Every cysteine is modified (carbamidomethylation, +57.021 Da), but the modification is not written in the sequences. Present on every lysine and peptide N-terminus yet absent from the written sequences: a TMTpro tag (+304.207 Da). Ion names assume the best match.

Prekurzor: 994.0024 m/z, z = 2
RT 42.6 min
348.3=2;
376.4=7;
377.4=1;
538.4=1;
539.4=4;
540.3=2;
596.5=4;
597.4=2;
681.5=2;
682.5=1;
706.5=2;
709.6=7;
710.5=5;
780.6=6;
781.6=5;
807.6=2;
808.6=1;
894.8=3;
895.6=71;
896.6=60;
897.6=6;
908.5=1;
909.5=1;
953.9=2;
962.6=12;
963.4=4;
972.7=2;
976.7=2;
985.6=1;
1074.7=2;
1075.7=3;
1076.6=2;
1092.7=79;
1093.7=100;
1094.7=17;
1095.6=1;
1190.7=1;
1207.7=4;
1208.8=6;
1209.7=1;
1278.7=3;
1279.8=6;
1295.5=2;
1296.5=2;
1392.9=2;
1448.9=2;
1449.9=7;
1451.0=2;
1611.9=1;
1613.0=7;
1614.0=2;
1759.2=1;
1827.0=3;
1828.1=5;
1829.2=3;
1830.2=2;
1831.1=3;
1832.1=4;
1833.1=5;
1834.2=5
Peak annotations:
807.6: y8
1092.7: y11 +PST
1207.7: y12 +D
1278.7: y13 +A
376.4: b1 +A
539.4: b2 +Y
596.5: b3 +G
709.6: b4 +L
780.6: b5 +A
895.6: b6 +D
1075.7: y11-17
1449.9: b12-17
377.4: b1 M+1
540.3: b2 M+1
597.4: b3 M+1
808.6: y8 M+1
1076.6: y11-17 M+1
1451.0: b12-17 M+1
Peptide call: AYGLADPSTTGQMSGAR
Conf.: very high, 99%
Chemical formula: C77[13C]7H136N22[15N]2O29S
Calculated monoisotopic mass: 1985.9801 Da
Intensity explained: 41%
Observed mass: 1985.990 Da
Stretches of unproven order: P7-T9, T10-R17

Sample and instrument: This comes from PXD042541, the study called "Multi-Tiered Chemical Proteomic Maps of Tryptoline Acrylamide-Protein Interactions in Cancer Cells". In terms of species, the sample is from Homo sapiens. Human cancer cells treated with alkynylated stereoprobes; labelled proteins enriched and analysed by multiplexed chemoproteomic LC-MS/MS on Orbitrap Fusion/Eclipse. The sample: strain: Ramos; material: cells. The digest was prepared with trypsin. Precursor fragmentation: CID. The fragment scans are low resolution (about ±0.5 m/z).